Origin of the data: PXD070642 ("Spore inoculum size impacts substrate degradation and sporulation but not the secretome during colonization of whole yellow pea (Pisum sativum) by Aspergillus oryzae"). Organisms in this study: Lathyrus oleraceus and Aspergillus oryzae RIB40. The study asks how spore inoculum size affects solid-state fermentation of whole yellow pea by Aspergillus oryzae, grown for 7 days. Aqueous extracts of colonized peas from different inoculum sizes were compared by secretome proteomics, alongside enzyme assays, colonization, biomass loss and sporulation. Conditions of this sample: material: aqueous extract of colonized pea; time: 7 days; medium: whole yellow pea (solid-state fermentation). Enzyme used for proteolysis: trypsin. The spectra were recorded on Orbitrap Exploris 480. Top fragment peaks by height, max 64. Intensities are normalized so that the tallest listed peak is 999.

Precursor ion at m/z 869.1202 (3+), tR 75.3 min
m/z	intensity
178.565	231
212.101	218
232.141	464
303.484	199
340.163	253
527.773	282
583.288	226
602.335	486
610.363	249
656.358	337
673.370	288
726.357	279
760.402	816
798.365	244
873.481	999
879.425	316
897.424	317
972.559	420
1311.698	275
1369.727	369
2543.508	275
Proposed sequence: NPEQLDTVVGALGPNQVLSAGVVDGR
Certainty: 90%
Not ruled out: -
Formula: C111H185N33O39
Theoretical neutral mass: 2604.3507 Da
Mass error: -4.6 ppm
Explained intensity: 72%
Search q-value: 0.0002
Source protein: 5-methyltetrahydropteroyltriglutamate--homocysteine S-methyltransferase (AO090023000837, Q2UGH7)
Protein positions: 280-305
Taxon: Aspergillus oryzae
Neutral mass: 2604.339 Da
Assignments:
212.101 → b2
232.141 → y2
340.163 → int PNQ
602.335 → y6
656.358 → y13^2
673.370 → y7
760.402 → y8
798.365 → b7
873.481 → y9
879.425 → b8-H2O
897.424 → b8
972.559 → y10
1311.698 → y13